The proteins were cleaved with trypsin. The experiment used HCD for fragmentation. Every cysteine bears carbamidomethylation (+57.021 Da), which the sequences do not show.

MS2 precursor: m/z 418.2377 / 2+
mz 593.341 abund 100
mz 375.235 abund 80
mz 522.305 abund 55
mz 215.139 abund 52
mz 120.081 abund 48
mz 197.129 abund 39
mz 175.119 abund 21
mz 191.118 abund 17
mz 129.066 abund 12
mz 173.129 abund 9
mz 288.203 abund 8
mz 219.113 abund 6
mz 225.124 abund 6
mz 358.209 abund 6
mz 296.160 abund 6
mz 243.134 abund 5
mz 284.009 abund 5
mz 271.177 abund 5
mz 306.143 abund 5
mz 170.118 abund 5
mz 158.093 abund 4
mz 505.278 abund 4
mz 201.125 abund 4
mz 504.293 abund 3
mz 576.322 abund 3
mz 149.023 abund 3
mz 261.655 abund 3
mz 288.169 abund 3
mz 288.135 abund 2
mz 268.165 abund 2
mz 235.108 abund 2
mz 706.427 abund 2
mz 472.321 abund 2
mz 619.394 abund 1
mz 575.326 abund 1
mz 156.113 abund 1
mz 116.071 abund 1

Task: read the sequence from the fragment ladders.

Since the precursor at m/z 418.2377 has charge 2+, its neutral mass is 834.461 Da.

y ladder, starting at 19.018 for water plus a proton, read from the C-terminus:
y1 175.119: +156.101 = R
y2 288.203: +113.084 = L/I
y3 375.235: +87.032 = S
y4 522.305: +147.070 = F
y5 593.341: +71.036 = A
y6 706.427: +113.086 = L/I
The last y ion falls 129.04 short of MH+, which corresponds to E

The spectrum is assigned to EIAFSIR, calculated mass 834.460 Da. These steps cannot tell L from I.

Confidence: 99%
Interpreted peaks:
120.08 immonium F
158.09 y1-NH3
173.13 int SI-CO
175.12 y1
191.12 int AF-CO
201.13 int SI
215.14 a2
219.11 int AF
225.12 b2-H2O
235.11 int FS
243.13 b2
261.66 y4^2+
271.18 y2-NH3
288.14 int AFS-H2O
288.17 y5-H2O^2+
288.20 y2
296.16 b3-H2O
306.14 int AFS
358.21 y3-NH3
375.24 y3
504.29 y4-H2O
505.28 y4-NH3
522.31 y4
575.33 y5-H2O
593.34 y5
706.43 y6